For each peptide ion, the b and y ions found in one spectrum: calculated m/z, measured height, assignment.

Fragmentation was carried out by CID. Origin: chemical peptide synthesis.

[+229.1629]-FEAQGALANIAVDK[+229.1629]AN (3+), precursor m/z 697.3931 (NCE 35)
1131.60 9 b9
1073.62 5 y8
1017.56 14 b8
979.56 14 b15 2+
959.57 14 y7
946.52 14 b7
944.04 45 b14 2+
846.49 77 y6
833.44 23 b6
775.45 45 y5
762.40 14 b5
757.43 14 y13 2+
705.38 9 b4
676.38 100 y4
664.89 23 y11 2+
629.37 14 y10 2+
577.32 23 b3
572.83 27 y9 2+
561.36 23 y3
537.31 5 y8 2+

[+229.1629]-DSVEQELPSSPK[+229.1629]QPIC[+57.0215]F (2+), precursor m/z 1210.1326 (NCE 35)
1888.97 2 y14
1884.01 8 b13
1759.93 5 y13
1755.95 5 b12
1631.87 5 y12
1502.82 18 y11
1389.74 94 y10
1301.64 16 b10
1292.69 6 y9
1127.58 32 b8
1118.62 46 y7
1047.58 35 b15 2+
1038.04 6 y16 2+
1030.53 100 b7
1021.57 2 y6
991.04 6 b14 2+
942.51 50 b13 2+
917.44 80 b6
880.47 4 y13 2+
878.48 10 b12 2+
788.40 13 b5
660.34 13 b4
646.85 1 y9 2+
536.25 3 y4
531.30 4 b3
432.23 3 b2

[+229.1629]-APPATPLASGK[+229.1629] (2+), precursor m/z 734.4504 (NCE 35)
1167.69 30 y10
1070.64 4 y9
973.59 3 y8
948.57 2 b8
902.55 4 y7
877.53 1 b7
801.50 22 y6
704.45 1 y5
667.40 6 b5
591.37 5 y4
584.35 100 y10 2+
566.35 3 b4
535.82 2 y9 2+
520.33 6 y3
433.30 3 y2
401.26 1 y6 2+
398.26 1 b2
376.28 1 y1
301.21 12 b1

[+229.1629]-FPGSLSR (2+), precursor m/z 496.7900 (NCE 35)
818.46 24 b6
731.43 26 b5
618.34 17 b4
616.34 100 y6
531.31 4 b3
519.29 3 y5
474.29 9 b2
462.27 1 y4
377.24 62 b1
375.24 2 y3
262.15 2 y2
231.64 2 y4 2+
175.12 15 y1

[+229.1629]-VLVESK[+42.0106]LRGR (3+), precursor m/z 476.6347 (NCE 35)
1040.66 1 b7
927.57 2 b6
887.51 1 y7
758.46 2 y6
757.47 4 b5
671.43 10 y5
670.43 42 b4
627.39 12 b9 2+
598.88 11 b8 2+
550.33 24 y9 2+
541.39 23 b3
501.33 3 y4
493.79 5 y8 2+
444.26 3 y7 2+
442.32 25 b2
388.24 2 y3
379.74 100 y6 2+
329.24 9 b1
232.14 5 y2
175.12 3 y1

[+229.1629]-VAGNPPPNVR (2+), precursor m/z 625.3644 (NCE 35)
1075.61 6 b9
976.54 5 b8
921.49 47 y9
850.45 24 y8
793.43 9 y7
679.39 72 y6
668.39 10 b5
582.34 10 y5
571.34 100 b4
485.28 4 y4
457.30 14 b3
425.73 1 y8 2+
400.28 16 b2
329.24 27 b1
274.19 2 y2